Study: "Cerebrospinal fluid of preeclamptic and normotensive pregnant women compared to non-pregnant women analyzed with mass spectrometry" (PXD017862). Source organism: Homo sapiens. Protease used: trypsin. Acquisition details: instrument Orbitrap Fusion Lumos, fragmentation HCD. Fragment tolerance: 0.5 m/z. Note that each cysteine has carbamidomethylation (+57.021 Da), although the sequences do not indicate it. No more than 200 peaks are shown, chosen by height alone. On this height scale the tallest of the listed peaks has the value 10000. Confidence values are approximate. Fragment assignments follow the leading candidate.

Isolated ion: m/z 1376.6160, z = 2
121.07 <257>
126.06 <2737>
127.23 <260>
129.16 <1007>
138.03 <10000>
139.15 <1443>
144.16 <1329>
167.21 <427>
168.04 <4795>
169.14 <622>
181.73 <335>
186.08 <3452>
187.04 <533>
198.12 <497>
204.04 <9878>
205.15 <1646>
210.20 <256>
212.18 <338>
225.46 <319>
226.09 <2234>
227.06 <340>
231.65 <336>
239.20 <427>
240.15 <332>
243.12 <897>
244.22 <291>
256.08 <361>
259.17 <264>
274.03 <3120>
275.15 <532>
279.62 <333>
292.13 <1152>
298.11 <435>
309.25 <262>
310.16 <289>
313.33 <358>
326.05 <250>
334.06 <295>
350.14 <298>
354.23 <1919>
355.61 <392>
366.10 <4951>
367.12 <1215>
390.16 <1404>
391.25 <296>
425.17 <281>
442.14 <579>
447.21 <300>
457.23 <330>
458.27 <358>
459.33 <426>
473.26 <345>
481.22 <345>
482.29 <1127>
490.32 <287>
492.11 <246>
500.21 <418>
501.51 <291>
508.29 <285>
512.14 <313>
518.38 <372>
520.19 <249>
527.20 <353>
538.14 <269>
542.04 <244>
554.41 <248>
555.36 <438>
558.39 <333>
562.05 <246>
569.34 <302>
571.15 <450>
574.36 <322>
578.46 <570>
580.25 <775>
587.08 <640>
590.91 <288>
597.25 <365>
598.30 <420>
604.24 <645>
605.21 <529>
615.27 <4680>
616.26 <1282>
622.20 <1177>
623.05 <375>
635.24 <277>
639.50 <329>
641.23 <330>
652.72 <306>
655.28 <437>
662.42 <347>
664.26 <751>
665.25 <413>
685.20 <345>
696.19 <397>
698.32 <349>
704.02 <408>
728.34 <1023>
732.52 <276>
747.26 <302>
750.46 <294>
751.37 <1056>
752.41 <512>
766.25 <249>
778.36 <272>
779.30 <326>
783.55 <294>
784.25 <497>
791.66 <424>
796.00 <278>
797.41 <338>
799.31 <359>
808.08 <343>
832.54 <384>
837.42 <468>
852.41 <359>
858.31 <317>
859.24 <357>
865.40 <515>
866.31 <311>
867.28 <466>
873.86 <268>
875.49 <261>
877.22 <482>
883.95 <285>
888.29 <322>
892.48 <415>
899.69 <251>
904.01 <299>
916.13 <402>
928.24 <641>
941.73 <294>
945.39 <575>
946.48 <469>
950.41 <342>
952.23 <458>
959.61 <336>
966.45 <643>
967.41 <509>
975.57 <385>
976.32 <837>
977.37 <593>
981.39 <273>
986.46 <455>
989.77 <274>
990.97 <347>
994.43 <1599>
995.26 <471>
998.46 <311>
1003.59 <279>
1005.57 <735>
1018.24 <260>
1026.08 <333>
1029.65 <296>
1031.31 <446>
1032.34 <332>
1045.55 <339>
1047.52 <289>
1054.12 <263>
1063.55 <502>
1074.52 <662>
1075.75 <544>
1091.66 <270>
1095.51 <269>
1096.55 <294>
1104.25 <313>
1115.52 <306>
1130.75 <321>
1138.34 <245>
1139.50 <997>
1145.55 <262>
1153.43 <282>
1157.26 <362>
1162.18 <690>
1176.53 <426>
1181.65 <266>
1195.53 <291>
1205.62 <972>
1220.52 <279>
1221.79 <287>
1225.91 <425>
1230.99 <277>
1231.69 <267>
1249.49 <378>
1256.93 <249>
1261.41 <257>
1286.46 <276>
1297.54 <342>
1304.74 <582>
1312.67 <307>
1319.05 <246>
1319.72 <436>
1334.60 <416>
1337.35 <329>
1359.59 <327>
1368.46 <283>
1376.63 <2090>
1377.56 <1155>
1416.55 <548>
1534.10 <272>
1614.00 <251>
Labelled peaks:
m/z 390.16: y3
m/z 615.27: y5
m/z 728.34: y6
m/z 945.39: y8
m/z 1205.62: y10
m/z 1334.60: y11
m/z 622.20: b5
m/z 751.37: b6
m/z 994.43: b8
m/z 1220.52: b10
m/z 500.21: y4-H2O
m/z 597.25: y5-H2O
m/z 598.30: y5-NH3
m/z 1416.55: y12-NH3
m/z 442.14: b4-NH3
m/z 604.24: b5-H2O
m/z 976.32: b8-H2O
m/z 966.45: a8
m/z 391.25: y3 13C
m/z 616.26: y5 13C
m/z 623.05: b5 13C
m/z 752.41: b6 13C
m/z 995.26: b8 13C
Putative peptide: DTNKYEGWPEVVEMEGCIPQKQD (99%)
PTMs: only the fixed ones; Chemical formula: C118H178N30O42S2; Monoisotopic mass: 2751.2156 Da; Mass error: +0.7 ppm; Cleavages seen: 10 of 22; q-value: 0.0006; Protein match: Protein FAM3C (FAM3C, Q92520); Position in protein: 205-227; Neutral mass: 2751.217 Da